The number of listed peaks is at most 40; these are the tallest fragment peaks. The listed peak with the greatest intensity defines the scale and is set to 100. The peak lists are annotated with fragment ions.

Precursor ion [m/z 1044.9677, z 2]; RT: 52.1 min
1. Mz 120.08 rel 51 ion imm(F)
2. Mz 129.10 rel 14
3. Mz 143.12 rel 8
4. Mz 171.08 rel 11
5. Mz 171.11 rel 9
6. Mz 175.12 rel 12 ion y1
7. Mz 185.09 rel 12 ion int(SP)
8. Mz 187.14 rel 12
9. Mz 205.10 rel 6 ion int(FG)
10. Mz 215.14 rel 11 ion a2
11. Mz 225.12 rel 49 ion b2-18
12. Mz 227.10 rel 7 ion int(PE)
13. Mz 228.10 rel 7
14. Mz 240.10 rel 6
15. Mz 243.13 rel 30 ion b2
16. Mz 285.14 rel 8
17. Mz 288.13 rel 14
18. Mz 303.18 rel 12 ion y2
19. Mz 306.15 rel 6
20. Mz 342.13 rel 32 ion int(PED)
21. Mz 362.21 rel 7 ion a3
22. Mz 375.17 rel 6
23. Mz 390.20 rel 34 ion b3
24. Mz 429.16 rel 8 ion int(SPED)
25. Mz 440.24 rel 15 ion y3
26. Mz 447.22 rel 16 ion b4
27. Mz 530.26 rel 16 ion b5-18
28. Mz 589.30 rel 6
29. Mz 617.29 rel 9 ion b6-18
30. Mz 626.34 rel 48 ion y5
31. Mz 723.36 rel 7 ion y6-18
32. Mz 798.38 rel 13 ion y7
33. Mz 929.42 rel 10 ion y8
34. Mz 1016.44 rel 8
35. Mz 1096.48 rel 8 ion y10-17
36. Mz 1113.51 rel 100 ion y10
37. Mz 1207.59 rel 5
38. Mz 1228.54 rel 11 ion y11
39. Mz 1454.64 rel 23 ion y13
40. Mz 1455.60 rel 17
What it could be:
1. [+42.0106]-SLFGTSPEDPSMGDSVHQR [very strong, 99%]
Precursor error: -0.5 ppm
Bond coverage: 12 of 18
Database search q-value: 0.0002

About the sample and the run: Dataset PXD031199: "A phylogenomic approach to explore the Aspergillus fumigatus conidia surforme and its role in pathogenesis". Trypsin shaving of the conidial surface of four Aspergillus species (A. fumigatus, A. fischeri, A. oerlinghausenensis, A. lentulus) in resting and swollen (4 h germinated) conidia. The aim is to find surface proteins unique to A. fumigatus. Three biological replicates per species. Cleavage enzyme: trypsin. What were the spectra measured on? Q Exactive HF.